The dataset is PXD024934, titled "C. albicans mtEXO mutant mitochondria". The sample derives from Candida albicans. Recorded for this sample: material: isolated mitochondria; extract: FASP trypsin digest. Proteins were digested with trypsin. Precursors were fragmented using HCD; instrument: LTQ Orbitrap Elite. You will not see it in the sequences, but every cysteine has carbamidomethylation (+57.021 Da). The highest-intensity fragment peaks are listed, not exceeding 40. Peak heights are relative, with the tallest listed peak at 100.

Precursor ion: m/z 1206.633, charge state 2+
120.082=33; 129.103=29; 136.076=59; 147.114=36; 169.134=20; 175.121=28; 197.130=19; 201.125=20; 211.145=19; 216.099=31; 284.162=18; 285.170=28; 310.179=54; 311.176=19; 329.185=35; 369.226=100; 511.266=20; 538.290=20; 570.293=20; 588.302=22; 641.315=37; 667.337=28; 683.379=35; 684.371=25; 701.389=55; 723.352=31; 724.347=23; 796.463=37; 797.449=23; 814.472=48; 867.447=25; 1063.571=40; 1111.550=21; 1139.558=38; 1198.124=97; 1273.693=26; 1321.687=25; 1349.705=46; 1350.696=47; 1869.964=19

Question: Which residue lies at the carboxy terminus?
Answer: Lysine (K).

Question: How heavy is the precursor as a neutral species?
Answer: The neutral mass is 2411.251 Da, from (m/z − 1.00728) × 2.

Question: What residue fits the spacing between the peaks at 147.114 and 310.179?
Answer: gap=163.065; residue=tyrosine (Y); residue mass=163.063

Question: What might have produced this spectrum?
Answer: QRPEPDVVSMPLPVSLEDLYK, 0.99

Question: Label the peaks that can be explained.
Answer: y1-H2O = 129.103; imm Y = 136.076; y1 = 147.114; internal PV-CO = 169.134; internal PV = 197.130; internal SL = 201.125; internal PL = 211.145; internal PVS = 284.162; b2 = 285.170; y2 = 310.179; b4 = 511.266; y4 = 538.290; b10^2+ = 570.293; internal PVSLED = 641.315; y5 = 667.337; b6 = 723.352; y7 = 867.447; y9 = 1063.571; b10 = 1139.558; parent-NH3^2+ = 1198.124; y11 = 1273.693; b12 = 1349.705

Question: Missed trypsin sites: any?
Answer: No, none.

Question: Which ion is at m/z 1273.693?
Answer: m/z 1273.693 is y11: the last 11 residues (PLPVSLEDLYK), charge 1+.